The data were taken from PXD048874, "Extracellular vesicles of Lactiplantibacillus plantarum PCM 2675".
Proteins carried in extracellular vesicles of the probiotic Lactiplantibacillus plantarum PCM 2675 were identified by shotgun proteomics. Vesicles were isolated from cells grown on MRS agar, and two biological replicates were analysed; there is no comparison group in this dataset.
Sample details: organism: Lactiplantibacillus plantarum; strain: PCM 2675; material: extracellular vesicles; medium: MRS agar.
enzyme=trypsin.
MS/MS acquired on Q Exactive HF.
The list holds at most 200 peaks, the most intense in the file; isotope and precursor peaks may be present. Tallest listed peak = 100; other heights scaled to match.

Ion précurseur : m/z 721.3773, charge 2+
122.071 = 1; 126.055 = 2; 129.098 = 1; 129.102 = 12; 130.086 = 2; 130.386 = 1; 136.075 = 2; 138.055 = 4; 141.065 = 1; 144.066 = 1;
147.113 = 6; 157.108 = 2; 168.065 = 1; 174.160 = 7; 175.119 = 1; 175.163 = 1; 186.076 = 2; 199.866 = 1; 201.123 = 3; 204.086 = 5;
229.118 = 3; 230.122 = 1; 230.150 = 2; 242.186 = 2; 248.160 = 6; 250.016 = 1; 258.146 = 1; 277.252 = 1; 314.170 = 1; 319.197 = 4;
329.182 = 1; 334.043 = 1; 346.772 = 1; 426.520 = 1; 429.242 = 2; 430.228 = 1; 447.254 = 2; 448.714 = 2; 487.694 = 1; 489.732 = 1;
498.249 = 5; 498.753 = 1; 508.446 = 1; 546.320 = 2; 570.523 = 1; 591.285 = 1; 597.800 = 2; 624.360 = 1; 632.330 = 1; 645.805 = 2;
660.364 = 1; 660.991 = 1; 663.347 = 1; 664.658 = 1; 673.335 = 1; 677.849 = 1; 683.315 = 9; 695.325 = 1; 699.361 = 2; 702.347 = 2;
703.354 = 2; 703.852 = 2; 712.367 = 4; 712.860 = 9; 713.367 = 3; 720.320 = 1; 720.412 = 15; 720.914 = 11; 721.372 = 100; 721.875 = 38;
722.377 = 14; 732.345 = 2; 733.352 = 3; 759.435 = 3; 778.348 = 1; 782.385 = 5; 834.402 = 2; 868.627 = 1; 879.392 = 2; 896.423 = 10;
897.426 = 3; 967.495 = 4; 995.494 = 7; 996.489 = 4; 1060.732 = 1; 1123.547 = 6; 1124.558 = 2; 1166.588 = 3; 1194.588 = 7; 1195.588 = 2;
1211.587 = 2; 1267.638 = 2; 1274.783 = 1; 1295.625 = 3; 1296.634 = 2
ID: RYTFDVNVQATK
Conf.: 99%
Mods: none | Theoretical neutral mass: 1440.7361 Da | Matched intensity: 72% | Bonds covered: 7 of 11 | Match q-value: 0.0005 | Neutral mass: 1440.740 Da | Residues the ladder does not order: R1-D5
Marked peaks:
  129.102 y1-H2O
  130.086 y1-NH3
  136.075 imm. Y
  147.113 y1
  230.150 y2-H2O
  248.160 y2
  319.197 y3
  429.242 y4-H2O
  430.228 y4-NH3
  447.254 y4
  448.714 b7(2+)
  489.732 b8-NH3(2+)
  498.249 b8(2+)
  498.753 b8(2+) 13C
  546.320 y5
  597.800 b10(2+)
  660.364 y6
  683.315 b5
  712.367 p-H2O(2+)
  712.860 p-NH3(2+)
  713.367 p-NH3(2+) 13C
  721.372 p(2+)
  721.875 p(2+) 13C
  722.377 p(2+) 13C2
  759.435 y7
  782.385 b6
  879.392 b7-NH3
  896.423 b7
  897.426 b7 13C
  967.495 a8
  995.494 b8
  996.489 b8 13C
  1123.547 b9
  1124.558 b9 13C
  1166.588 a10
  1194.588 b10
  1195.588 b10 13C
  1267.638 y11-H2O
  1295.625 b11
  1296.634 b11 13C